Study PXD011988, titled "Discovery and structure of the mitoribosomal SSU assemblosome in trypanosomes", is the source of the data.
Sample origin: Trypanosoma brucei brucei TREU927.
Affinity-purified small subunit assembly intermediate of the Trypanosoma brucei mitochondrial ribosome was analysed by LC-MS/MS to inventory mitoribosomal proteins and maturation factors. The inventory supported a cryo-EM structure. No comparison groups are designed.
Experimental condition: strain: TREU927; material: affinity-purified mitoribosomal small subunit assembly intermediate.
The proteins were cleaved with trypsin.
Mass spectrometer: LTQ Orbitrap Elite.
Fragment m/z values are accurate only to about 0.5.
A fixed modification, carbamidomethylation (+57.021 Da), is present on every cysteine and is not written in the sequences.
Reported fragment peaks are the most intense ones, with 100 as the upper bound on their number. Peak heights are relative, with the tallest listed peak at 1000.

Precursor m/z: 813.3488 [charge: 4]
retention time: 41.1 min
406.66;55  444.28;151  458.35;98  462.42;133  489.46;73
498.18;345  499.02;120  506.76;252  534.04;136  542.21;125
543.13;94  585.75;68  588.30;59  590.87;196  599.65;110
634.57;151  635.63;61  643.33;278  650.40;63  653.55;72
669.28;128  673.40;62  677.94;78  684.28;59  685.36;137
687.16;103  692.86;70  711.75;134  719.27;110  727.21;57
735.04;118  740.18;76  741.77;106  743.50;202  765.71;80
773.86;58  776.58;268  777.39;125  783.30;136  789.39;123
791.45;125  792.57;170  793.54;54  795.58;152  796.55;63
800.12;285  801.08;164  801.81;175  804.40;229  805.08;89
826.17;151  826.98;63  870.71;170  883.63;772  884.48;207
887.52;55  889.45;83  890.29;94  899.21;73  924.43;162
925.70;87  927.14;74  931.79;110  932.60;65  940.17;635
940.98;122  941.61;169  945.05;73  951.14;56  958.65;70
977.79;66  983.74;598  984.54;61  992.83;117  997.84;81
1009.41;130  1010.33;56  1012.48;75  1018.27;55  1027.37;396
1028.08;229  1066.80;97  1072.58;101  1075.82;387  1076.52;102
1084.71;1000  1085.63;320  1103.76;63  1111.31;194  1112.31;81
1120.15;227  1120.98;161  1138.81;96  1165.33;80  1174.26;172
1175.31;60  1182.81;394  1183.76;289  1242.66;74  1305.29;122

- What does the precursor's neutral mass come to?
  First m/z − 1.00728, then × 4: 3249.366 Da.

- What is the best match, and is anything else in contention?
  QMHEWDNAADSSLDVDHPEDAPFGQGPER
Estimated probability: 99%

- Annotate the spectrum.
  458.35 [y4], 643.33 [y6], 887.52 [y8], 958.65 [y9], 776.58 [y14 2+], 826.17 [y15 2+], 883.63 [y16 2+], 940.17 [y17 2+], 983.74 [y18 2+], 1027.37 [y19 2+], 1084.71 [y20 2+], 1120.15 [y21 2+], 1012.48 [b8], 506.76 [b8 2+], 542.21 [b9 2+], 743.50 [b13 2+], 1182.81 [b21 2+], 924.43 [b7-NH3]